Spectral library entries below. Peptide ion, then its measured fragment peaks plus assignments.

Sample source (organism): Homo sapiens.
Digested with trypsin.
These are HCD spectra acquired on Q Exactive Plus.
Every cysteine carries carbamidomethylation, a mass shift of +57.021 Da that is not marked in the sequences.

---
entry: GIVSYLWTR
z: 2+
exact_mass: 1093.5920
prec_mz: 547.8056
m_z: [110.0714, 120.0808, 129.1022, 130.0865, 136.0755, 143.1178, 147.1126, 158.0923, 159.0916, 159.1124, 169.1336, 171.1125, 173.1282, 175.1188, 183.1492, 187.1075, 199.1796, 201.1233, 218.1505, 223.1079, 225.1604, 233.1653, 251.1029, 259.1391, 270.1812, 276.1667, 332.1620, 434.2247, 445.2194, 462.2459, 498.3402, 573.3358, 575.3281, 601.3301, 734.4189, 738.3923, 784.4429, 825.4238, 835.4684, 924.4921]
I: [181, 526, 162, 64, 292, 1000, 108, 53, 92, 68, 63, 469, 106, 320, 62, 119, 56, 71, 74, 52, 58, 51, 51, 65, 87, 96, 60, 62, 101, 292, 70, 54, 370, 82, 59, 409, 65, 987, 92, 548]
label: [null, null, null, null, "immonium Y", "a2", null, "y1-NH3", "immonium W", "int VS-CO", null, "b2", null, "y1", null, "int VS", null, null, null, "int SY-CO", null, null, "int SY", "y2-NH3", "b3", "y2", null, null, "y3-NH3", "y3", null, null, "y4", null, null, "y5", null, "y6", null, "y7"]
Match confidence: firm

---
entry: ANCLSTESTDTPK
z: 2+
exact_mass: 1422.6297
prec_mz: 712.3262
m_z: [101.0713, 102.0552, 110.0714, 129.1023, 130.0864, 133.0431, 136.0756, 147.1126, 158.0921, 175.1189, 179.0486, 186.0876, 191.0845, 219.0798, 227.1027, 237.1346, 244.1657, 246.1272, 255.1083, 266.0799, 288.2031, 341.1455, 341.2172, 345.2136, 346.1172, 348.1211, 571.3196, 648.3177, 662.8257, 694.2596, 768.3676, 777.3572, 860.4282, 878.4103, 961.4874, 965.4401, 1078.5319, 1135.4933, 1181.5024, 1187.5809]
I: [193, 164, 331, 871, 217, 520, 416, 497, 160, 662, 309, 313, 184, 349, 201, 294, 447, 353, 320, 429, 404, 152, 202, 153, 683, 934, 195, 314, 150, 523, 164, 175, 151, 353, 199, 1000, 233, 192, 182, 196]
label: [null, "immonium E", null, "y1-H2O", "y1-NH3", "immonium C(cam)", null, "y1", "a2", null, null, "b2", null, null, null, null, "y2", null, null, null, null, null, null, "y3", "b3", null, null, "y6", null, null, null, "y7", null, "y8", null, "y9", "y10", null, null, null]
Match confidence: firm